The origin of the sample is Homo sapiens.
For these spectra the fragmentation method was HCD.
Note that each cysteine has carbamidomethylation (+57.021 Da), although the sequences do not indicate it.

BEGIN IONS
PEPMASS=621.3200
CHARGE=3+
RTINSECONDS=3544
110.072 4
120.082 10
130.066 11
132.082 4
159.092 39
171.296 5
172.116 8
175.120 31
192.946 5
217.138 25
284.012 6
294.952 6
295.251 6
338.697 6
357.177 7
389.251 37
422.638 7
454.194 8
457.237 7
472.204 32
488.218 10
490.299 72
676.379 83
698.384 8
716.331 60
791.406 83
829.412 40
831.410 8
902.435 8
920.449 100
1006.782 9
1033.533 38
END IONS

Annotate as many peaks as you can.
159.092	imm(W)
175.120	y1
217.138	a2
338.697	y5^2
357.177	int. LQD
389.251	y3
472.204	int. QDLD
488.218	b4
490.299	y4
676.379	y5
716.331	b6
791.406	y6
829.412	b7
902.435	y7-H2O
920.449	y7
1033.533	y8

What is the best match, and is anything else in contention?
MLQDLDILEDWTTIR
Match probability: 0.99